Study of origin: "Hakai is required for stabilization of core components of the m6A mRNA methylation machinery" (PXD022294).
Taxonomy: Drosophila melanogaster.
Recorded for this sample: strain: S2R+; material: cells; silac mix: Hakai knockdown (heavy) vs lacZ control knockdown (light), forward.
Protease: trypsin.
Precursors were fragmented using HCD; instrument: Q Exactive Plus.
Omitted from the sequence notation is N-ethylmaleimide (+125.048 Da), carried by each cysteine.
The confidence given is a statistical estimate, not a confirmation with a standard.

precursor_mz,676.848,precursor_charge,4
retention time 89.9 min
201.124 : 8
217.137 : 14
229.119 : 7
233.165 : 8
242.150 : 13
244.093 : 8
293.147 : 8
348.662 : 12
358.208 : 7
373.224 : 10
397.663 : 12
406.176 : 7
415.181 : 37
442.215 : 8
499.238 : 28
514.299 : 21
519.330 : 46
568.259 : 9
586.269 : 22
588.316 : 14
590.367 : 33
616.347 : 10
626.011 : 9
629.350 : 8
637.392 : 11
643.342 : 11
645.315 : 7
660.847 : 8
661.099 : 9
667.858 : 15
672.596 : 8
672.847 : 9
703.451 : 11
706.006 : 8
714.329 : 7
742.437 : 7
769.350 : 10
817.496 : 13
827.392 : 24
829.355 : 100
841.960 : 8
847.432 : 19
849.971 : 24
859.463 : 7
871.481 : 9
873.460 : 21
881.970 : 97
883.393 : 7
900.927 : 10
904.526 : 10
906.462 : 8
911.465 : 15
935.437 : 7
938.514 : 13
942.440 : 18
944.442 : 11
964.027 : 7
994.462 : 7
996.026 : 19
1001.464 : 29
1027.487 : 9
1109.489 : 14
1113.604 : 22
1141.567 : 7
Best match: RGGGGGGSQDLPM[Oxidation]RPVDFSNLAPFKK
Confidence in the match: very likely, 90%
Mods: oxidation on M13
Calculated monoisotopic mass: 2703.3551 Da
Explained intensity: 70%
Cleavages seen: 12 of 25
Measured neutral mass: 2703.363 Da
Peak annotations:
519.330  y4
590.367  y5 +A
703.451  y6 +L
817.496  y7 +N
904.526  y8 +S
881.970  y15++
588.316  y15+++
938.514  y16++ +L
626.011  y16+++
996.026  y17++ +D
442.215  b6
499.238  b7 +G
586.269  b8 +S
714.329  b9 +Q
829.355  b10 +D
415.181  b10++
942.440  b11 +L
827.392  b17++
900.927  b18++ +F
944.442  b19++ +S
1001.464  b20++ +N
849.971  y15-CH4SO++
873.460  y15-NH3++
964.027  y17-CH4SO++
568.259  b8-H2O
348.662  b9-H2O++
406.176  b10-H2O++
935.437  b19-H2O++
660.847  precursor-CH4SO++++
672.596  precursor-NH3++++
201.124  int DL-CO
229.119  int DL
244.093  int QD
373.224  int PFK
661.099  precursor-CH4SO++++ isotope
672.847  precursor-NH3++++ isotope